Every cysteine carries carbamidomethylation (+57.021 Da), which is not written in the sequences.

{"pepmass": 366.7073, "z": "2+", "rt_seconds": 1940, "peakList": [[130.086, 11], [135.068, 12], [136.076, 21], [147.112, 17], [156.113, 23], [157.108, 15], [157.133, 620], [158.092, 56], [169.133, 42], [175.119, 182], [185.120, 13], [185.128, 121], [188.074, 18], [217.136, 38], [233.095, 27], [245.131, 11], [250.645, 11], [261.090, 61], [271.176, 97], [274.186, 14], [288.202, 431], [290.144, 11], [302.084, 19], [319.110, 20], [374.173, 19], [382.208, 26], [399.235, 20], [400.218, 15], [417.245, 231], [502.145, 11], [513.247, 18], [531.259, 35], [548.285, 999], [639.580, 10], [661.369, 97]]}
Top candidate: ALLCAGK (confidence 70%)
What each peak is:
- 130.086: y1-NH3+
- 147.112: y1+
- 157.133: a2+
- 185.128: b2+
- 531.259: y5-NH3+
- 548.285: y5+
- 661.369: y6+

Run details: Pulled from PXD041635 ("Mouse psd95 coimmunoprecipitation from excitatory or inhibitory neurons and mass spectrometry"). The sample material stems from Mus musculus. Sample details: genotype: PSD95-GFP knock-in, Cre in vGAT inhibitory neurons; neuron type: inhibitory; extract: GFP nanobody pull-down of PSD95 complexes. Cleaved with trypsin. Fragmentation was carried out by HCD, with LTQ as the instrument.